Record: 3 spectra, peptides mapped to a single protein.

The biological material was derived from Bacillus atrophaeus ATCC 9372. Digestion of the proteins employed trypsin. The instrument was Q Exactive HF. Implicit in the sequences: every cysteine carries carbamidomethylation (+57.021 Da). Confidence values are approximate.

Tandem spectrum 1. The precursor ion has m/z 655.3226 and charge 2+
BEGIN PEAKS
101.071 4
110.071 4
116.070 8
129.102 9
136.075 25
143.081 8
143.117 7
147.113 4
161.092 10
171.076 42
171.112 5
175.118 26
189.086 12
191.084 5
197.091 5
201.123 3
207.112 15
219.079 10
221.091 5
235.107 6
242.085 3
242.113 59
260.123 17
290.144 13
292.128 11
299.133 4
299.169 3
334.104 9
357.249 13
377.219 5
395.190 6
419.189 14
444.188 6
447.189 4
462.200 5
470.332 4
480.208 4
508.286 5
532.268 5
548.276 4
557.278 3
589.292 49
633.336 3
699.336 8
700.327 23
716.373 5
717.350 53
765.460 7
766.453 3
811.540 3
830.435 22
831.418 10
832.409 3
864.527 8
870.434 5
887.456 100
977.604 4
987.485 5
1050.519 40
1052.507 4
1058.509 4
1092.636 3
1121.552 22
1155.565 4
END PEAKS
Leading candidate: STAYGIQGIEDR - 99%
Fragment assignments: imm Q (101.071) | imm Y (136.075) | int. GI-CO (143.117) | a2 (161.092) | b2-H2O (171.076) | int. GI (171.112) | y1 (175.118) | b2 (189.086) | int. AY-CO (207.112) | int. YG (221.091) | int. AY (235.107) | b3-H2O (242.113) | b3 (260.123) | y2 (290.144) | int. AYG (292.128) | int. GIQ (299.169) | y3 (419.189) | b5-H2O (462.200) | b5 (480.208) | y4 (532.268) | y5 (589.292) | y6-H2O (699.336) | y6-NH3 (700.327) | y6 (717.350) | y7 (830.435) | y8-NH3 (870.434) | y8 (887.456) | y9 (1050.519) | y10 (1121.552)

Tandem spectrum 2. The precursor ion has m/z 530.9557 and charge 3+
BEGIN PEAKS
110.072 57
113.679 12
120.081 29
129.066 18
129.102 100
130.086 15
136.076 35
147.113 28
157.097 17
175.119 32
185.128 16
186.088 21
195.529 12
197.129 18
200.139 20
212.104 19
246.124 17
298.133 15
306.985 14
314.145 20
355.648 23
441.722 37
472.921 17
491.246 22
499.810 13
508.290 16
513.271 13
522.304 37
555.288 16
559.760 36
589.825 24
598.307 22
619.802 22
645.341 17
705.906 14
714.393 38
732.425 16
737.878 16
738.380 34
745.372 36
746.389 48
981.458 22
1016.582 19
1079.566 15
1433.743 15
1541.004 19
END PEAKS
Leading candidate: VGQQVSLM[Oxidation]KLDGTAK - 99%
Fragment assignments: a2 (129.102) | y1-NH3 (130.086) | y1 (147.113) | b2 (157.097) | y2-H2O (200.139) | y5^2+ (246.124) | int. GQQ (314.145) | y5 (491.246) | y11^2+ (589.825) | y12-NH3^2+ (645.341) | y14-CH4SO^2+ (714.393) | y7 (732.425) | y14-NH3^2+ (737.878) | y14^2+ (746.389) | y10 (1079.566)

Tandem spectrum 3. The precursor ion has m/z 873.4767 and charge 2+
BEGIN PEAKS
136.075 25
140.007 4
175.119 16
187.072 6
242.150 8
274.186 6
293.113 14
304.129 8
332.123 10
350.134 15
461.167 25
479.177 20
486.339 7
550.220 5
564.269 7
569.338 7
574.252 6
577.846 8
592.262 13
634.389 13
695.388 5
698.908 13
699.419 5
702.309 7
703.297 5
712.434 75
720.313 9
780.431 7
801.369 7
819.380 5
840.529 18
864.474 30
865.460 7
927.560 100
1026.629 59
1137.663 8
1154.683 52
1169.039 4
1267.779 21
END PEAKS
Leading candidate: EGYELQVSKPEVIVR - 99%
Fragment assignments: imm Y (136.075) | y1 (175.119) | b2 (187.072) | int. LQ (242.150) | y2 (274.186) | int. YE (293.113) | b3-H2O (332.123) | b3 (350.134) | b4-H2O (461.167) | b4 (479.177) | y4 (486.339) | a5 (564.269) | y10-NH3^2+ (569.338) | b5-H2O (574.252) | y10^2+ (577.846) | b5 (592.262) | y11^2+ (634.389) | y12^2+ (698.908) | b6-H2O (702.309) | b6-NH3 (703.297) | y6 (712.434) | b6 (720.313) | y13^2+ (780.431) | b7-H2O (801.369) | b7 (819.380) | y7 (840.529) | precursor-H2O^2+ (864.474) | y8 (927.560) | y9 (1026.629) | y10-NH3 (1137.663) | y10 (1154.683) | y11 (1267.779)

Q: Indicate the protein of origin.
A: Large ribosomal subunit assembly factor BipA (bipA, A0ABM5LW21).

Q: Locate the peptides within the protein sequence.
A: VGQQVSLMKLDGTAK (235-249), EGYELQVSKPEVIVR (378-392), STAYGIQGIEDR (498-509).

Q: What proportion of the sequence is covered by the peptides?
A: Coverage = 42/612 residues = 7%.